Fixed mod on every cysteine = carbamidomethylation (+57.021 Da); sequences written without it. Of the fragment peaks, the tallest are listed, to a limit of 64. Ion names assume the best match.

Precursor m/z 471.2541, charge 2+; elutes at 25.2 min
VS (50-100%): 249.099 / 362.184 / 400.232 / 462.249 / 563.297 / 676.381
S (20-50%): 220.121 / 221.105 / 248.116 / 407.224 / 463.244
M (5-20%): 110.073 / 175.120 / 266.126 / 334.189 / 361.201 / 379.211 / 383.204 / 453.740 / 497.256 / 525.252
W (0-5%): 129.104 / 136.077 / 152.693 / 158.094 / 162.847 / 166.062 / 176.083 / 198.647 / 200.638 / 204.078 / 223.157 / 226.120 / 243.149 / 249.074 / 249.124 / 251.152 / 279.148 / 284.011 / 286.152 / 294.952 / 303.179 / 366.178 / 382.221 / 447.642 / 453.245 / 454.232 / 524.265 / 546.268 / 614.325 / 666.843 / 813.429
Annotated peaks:
  110.073 imm(H)
  136.077 imm(Y)
  158.094 y(1)-NH3
  175.120 y(1)
  223.157 internal HL-CO
  226.120 internal PQ
  248.116 b(2)-H2O
  249.099 b(2)-NH3
  251.152 internal HL
  266.126 b(2)
  286.152 y(2)-NH3
  303.179 y(2)
  361.201 b(3)-H2O
  362.184 b(3)-NH3
  379.211 b(3)
  382.221 y(3)-H2O
  383.204 y(3)-NH3
  400.232 y(3)
  407.224 y(6)²⁺
  462.249 precursor-H2O²⁺
  524.265 b(4)-H2O
  525.252 b(4)-NH3
  546.268 y(4)-NH3
  563.297 y(4)
  676.381 y(5)
Candidate peptides:
1. QHLYPQR (secure, 99%)
Formula: C42H64N14O11 | Theoretical neutral mass: 940.4879 Da | Intensity explained: 81% | Bonds covered: 6 of 6 | From protein: tRNA wybutosine-synthesizing protein 5 (TYW5, A2RUC4) | Position in protein: 21-27 | Precursor neutral mass: 940.494 Da

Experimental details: Material from Homo sapiens was analysed. The fragmentation method was HCD.